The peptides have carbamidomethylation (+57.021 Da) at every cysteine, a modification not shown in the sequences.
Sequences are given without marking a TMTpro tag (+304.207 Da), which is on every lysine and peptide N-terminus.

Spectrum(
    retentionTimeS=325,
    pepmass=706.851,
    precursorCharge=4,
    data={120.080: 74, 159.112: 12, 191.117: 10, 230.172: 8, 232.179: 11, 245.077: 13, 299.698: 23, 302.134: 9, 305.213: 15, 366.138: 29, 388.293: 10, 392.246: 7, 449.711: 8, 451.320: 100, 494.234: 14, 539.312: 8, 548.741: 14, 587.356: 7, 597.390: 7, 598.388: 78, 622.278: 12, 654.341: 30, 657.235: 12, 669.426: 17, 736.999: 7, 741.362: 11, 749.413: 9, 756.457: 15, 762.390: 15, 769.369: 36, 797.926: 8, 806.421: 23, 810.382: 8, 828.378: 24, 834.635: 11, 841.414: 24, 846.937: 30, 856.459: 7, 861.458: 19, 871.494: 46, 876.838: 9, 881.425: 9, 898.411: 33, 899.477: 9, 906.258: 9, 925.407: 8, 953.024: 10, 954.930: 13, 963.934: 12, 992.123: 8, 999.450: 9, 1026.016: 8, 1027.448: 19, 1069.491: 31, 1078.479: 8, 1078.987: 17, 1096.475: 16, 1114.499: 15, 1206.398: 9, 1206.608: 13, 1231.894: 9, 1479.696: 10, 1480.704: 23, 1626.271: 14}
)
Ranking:
1) SFDDEESVDGNRPSSAASAFK (prob. 0.99)
Share of listed intensity explained: 57%
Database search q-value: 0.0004
Species: Homo sapiens
Neutral mass: 2823.375 Da
Annotated peaks: 120.08 [immonium F] | 245.08 [int(DE)] | 299.70 [y2^2] | 302.13 [int(SVD)] | 305.21 [tag ion] | 392.25 [b1] | 451.32 [y1] | 539.31 [b2] | 598.39 [y2] | 654.34 [b3] | 669.43 [y3] | 756.46 [y4] | 769.37 [b4] | 806.42 [y13^2] | 828.38 [b12^2] | 898.41 [b5] | 899.48 [y15^2] | 954.93 [b15-H2O^2] | 963.93 [b15^2] | 999.45 [b16^2] | 1027.45 [b6] | 1069.49 [b18-H2O^2] | 1078.48 [b18^2] | 1078.99 [b18^2 13C] | 1096.48 [b7-H2O] | 1114.50 [b7]

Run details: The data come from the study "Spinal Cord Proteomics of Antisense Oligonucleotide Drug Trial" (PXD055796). The biological source of the sample is Homo sapiens. Conditions of this sample: run type: fraction series; material: spinal cord tissue; extract: high-pH reversed-phase peptide fraction; fraction: 56. Proteolysis was carried out with trypsin. The spectra come from Orbitrap Astral, and fragmentation was by HCD.